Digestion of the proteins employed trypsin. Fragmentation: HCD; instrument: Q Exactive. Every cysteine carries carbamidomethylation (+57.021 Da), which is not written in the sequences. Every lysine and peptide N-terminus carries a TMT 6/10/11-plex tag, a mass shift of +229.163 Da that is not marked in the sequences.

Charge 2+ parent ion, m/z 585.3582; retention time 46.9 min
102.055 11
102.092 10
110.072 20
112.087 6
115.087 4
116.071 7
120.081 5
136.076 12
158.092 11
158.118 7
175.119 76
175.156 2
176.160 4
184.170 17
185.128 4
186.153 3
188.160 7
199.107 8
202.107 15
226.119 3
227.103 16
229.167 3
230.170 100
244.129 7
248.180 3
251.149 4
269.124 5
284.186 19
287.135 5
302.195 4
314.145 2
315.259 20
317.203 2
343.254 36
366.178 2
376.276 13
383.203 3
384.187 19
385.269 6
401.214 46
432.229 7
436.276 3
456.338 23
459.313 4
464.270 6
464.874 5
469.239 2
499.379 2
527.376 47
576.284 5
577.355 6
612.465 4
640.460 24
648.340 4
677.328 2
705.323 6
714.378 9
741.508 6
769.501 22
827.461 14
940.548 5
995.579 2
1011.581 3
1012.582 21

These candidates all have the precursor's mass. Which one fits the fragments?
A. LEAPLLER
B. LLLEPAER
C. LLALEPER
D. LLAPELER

C
The b and y ions that match come to 4 for A, 6 for B, 9 for C and 7 for D.

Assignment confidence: very strong
Ions assigned: 230.170 = intact tag, 175.119 = y(1), 527.376 = b(3), 401.214 = y(3), 343.254 = b(1), 640.460 = b(4), 456.338 = b(2), 769.501 = b(5), 315.259 = a(1), 384.187 = y(3)-NH3, 227.103 = int. EP, 827.461 = y(7), 158.092 = y(1)-NH3, 102.055 = immonium E, 714.378 = y(6), 199.107 = int. EP-CO, 112.087 = immonium R-NH3, 741.508 = a(5), 287.135 = y(2)-NH3, 185.128 = int. LA, 612.465 = a(4), 383.203 = y(3)-H2O, 499.379 = a(3)